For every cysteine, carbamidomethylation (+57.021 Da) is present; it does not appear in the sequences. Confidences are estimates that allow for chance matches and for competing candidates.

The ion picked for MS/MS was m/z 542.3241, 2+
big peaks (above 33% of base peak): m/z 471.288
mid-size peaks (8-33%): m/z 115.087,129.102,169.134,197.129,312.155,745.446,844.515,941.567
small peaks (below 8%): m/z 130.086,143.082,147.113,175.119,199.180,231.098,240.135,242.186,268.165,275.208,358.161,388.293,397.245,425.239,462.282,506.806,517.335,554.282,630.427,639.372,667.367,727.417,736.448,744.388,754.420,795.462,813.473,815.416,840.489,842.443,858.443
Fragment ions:
147.113,y1
275.208,y2
388.293,y3
517.335,y4
745.446,y6
844.515,y7
941.567,y8
471.288,y8++
506.806,y9++
143.082,b2
240.135,b3
129.102,y1-H2O
130.086,y1-NH3
462.282,y8-H2O++
115.087,a2
169.134,PV-CO internal
197.129,PV internal
242.186,LK internal
268.165,APV internal
312.155,PVD internal
358.161,DLE internal
425.239,PVDL internal
554.282,PVDLE internal
667.367,PVDLEL internal
Peptide call: AAPVDLELKK 99%
Monoisotopic mass: 1082.6336 Da
Backbone bonds with an ion: 8 of 9
Precursor neutral mass: 1082.634 Da
Stretches of unproven order: D5-L6

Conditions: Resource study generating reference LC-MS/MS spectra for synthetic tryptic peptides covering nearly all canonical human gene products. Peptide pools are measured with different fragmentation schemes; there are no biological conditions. Fragmentation used: HCD. Material: synthetic peptides.